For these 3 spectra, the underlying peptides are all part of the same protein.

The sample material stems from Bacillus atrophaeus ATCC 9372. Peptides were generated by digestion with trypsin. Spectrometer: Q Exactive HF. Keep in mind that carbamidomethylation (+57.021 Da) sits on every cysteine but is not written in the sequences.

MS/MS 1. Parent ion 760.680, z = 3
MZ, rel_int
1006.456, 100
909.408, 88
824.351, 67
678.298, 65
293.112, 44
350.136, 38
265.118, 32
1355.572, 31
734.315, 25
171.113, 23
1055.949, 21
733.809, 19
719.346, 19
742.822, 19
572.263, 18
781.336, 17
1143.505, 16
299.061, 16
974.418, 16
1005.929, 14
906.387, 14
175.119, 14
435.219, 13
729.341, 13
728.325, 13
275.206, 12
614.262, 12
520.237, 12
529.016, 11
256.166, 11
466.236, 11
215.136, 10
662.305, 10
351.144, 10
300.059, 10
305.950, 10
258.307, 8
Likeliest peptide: AVYEGIYEPDHPQADESGFR, probability 0.99
Peak identities: b2 = 171.113; y1 = 175.119; internal-YE-CO = 265.118; internal-YE = 293.112; y4 = 466.236; b5 = 520.237; y10++ = 572.263; y12++ = 678.298; y13-H2O++ = 733.809; y13-NH3++ = 734.315; y13++ = 742.822; y7 = 781.336; y14++ = 824.351; y8 = 909.408; y9 = 1006.456; y10 = 1143.505; y12 = 1355.572

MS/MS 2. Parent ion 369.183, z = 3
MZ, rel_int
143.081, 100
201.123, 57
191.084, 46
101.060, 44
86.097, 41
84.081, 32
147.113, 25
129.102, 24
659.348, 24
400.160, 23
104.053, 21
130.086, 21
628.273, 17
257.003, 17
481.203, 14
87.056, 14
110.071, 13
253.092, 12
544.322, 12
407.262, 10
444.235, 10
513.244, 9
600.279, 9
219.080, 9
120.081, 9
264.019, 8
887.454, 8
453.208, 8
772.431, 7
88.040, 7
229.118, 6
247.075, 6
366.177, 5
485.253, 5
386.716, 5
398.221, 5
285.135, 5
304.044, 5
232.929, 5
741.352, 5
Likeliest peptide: SMDLDHFIK, probability 0.99
Peak identities: immonium K-NH3 = 84.081; immonium L/I = 86.097; immonium D = 88.040; immonium M = 104.053; immonium H = 110.071; immonium F = 120.081; y1-H2O = 129.102; y1-NH3 = 130.086; y1 = 147.113; a2 = 191.084; b2 = 219.080; internal-LDH = 366.177; y6++ = 386.716; internal-DHF = 400.160; y3 = 407.262; y7++ = 444.235; internal-DLDH = 481.203; internal-LDHF = 513.244; y4 = 544.322; y5 = 659.348; y6 = 772.431; y7 = 887.454

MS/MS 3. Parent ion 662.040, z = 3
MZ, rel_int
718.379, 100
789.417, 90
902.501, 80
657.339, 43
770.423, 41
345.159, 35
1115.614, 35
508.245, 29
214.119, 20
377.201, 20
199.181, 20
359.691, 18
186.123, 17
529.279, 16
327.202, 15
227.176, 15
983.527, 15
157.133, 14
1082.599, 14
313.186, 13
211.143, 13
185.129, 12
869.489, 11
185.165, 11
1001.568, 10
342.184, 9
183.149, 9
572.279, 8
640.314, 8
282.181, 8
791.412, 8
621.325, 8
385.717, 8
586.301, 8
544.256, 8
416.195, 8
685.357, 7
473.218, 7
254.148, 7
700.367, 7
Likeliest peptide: IACLAQLVNVIAPIMTEK, probability 0.99
Peak identities: a2 = 157.133; internal-PI-CO = 183.149; b2 = 185.129; internal-VN-CO = 186.123; internal-PI = 211.143; internal-VN = 214.119; internal-IAP = 282.181; internal-LAQ = 313.186; internal-LVN = 327.202; internal-PIM = 342.184; b3 = 345.159; y6++ = 359.691; y3 = 377.201; internal-ACLA = 416.195; internal-CLAQ = 473.218; y4 = 508.245; b5 = 529.279; y5 = 621.325; b6-NH3 = 640.314; b6 = 657.339; y6-H2O = 700.367; y6 = 718.379; b7 = 770.423; y7 = 789.417; b8 = 869.489; y8 = 902.501; b9 = 983.527; y9 = 1001.568; b10 = 1082.599; y10 = 1115.614

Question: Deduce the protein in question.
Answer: non-reducing end alpha-L-arabinofuranosidase (BATR1942_12120, A0ABN3ZCB6).

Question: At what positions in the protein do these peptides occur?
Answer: AVYEGIYEPDHPQADESGFR (32-51), SMDLDHFIK (259-267), IACLAQLVNVIAPIMTEK (344-361).

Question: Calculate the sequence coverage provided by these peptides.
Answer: 9% coverage, from 47 of 498 residues.